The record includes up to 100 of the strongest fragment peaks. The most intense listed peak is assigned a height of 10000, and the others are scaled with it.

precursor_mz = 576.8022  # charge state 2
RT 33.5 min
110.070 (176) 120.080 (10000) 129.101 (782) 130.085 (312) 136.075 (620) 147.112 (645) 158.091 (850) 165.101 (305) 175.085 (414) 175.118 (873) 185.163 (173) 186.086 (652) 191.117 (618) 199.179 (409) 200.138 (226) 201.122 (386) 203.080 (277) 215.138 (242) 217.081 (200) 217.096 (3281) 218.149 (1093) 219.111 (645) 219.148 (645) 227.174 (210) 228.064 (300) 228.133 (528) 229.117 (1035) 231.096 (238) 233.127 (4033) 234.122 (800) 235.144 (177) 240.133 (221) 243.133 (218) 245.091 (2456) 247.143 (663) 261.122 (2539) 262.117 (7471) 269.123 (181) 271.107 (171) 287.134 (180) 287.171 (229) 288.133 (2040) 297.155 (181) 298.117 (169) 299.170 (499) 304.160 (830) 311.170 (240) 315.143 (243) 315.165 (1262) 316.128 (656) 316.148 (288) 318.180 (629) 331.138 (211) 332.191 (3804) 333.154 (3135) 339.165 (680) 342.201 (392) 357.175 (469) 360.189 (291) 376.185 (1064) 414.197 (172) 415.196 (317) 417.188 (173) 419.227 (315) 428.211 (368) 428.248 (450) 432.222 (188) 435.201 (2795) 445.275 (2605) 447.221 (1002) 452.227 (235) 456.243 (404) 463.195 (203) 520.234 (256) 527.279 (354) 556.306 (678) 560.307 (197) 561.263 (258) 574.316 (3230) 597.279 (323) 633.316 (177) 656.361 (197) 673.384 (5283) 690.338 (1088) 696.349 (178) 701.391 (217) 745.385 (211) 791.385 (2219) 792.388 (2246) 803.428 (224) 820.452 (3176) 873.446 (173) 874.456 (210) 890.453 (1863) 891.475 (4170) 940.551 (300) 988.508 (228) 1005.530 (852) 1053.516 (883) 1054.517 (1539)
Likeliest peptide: FNAFVEINAK
Match confidence: 99%
Molecular formula: C54H81N13O15
Theoretical neutral mass: 1151.5975 Da
Explained intensity: 61%
Protein match: Carbonic anhydrase 2 (Fjoh_4763, A5FAL3)
Residues: 145-154
Peak assignments: immonium F 120.08 | y1-H2O 129.10 | y1-NH3 130.09 | y1 147.11 | internal NA-CO 158.09 | internal NA 186.09 | internal AF-CO 191.12 | y2-H2O 200.14 | y2-NH3 201.12 | internal EI-CO 215.14 | y2 218.15 | internal AF 219.11 | internal FV-CO 219.15 | internal IN 228.13 | internal VE 229.12 | a2 234.12 | internal EI 243.13 | b2-NH3 245.09 | internal FV 247.14 | b2 262.12 | internal INA 299.17 | b3-H2O 315.14 | y3-NH3 315.17 | b3-NH3 316.13 | internal AFV 318.18 | y3 332.19 | b3 333.15 | internal EIN-H2O 339.17 | internal VEI 342.20 | internal EIN 357.18 | internal FVE 376.19 | internal EINA 428.21 | y4-NH3 428.25 | internal NAFV 432.22 | y4 445.28 | internal AFVE 447.22 | internal VEIN 456.24 | b4-NH3 463.20 | y5-H2O 556.31 | y5 574.32 | y6-NH3 656.36 | y6 673.38 | y7-NH3 803.43 | y7 820.45 | y8-NH3 874.46 | y9-NH3 988.51 | y9 1005.53

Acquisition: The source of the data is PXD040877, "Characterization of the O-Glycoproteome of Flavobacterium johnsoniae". Taxon: Flavobacterium johnsoniae UW101. Sample conditions: strain: UW101; material: soluble fraction; extract: SDS-PAGE gel bands, trypsin digest. The protease used was trypsin. The instrument used was Orbitrap Fusion Lumos.